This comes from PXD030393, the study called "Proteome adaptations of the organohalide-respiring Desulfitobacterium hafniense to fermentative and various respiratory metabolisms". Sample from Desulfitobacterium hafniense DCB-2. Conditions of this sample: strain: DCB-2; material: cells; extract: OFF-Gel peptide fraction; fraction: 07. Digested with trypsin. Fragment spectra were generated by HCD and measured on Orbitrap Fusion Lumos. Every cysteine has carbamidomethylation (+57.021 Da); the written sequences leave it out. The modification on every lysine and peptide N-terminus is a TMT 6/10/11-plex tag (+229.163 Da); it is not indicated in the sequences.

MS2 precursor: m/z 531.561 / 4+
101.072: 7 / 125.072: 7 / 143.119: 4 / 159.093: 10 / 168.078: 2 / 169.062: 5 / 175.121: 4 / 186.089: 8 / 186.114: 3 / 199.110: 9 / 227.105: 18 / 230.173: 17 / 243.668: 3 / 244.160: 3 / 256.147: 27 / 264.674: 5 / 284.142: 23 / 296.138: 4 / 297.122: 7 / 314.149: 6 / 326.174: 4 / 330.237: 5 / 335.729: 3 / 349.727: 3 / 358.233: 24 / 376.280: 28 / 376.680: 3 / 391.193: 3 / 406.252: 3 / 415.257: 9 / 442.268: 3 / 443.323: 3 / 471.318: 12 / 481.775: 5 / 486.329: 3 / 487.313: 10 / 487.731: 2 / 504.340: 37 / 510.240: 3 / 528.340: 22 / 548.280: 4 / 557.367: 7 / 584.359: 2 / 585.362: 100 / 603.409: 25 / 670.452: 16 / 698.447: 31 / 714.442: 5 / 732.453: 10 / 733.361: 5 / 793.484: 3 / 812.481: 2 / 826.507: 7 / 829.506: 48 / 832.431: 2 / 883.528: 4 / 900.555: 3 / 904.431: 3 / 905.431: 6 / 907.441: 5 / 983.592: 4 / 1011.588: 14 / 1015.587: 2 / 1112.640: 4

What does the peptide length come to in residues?
Number of residues: 15.

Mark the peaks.
y1 = 376.280, y2 = 504.340, y3 = 603.409, y4 = 732.453, y5 = 829.506, y5^2 = 415.257, y6 = 1015.587, y7 = 1112.640, b1 = 358.233, b2 = 471.318, b3 = 528.340, b4 = 585.362, b5 = 698.447, b6 = 826.507, b7 = 883.528, b8 = 1011.588, y2-H2O = 486.329, y2-NH3 = 487.313, y2-NH3^2 = 244.160, y4-H2O = 714.442, y5-NH3 = 812.481, y5-H2O^2 = 406.252, a1 = 330.237, a2 = 443.323, a4 = 557.367, a5 = 670.452, a8 = 983.592, QG internal = 186.089, PE-CO internal = 199.110, PE internal = 227.105, PW-CO internal = 256.147, PW internal = 284.142, QGQ internal = 314.149, PEV internal = 326.174, PWPE internal = 510.240, imm. Q = 101.072, imm. W = 159.093, intact tag = 230.173

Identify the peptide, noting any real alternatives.
QLGGIQGQPWPEVQK [0.99]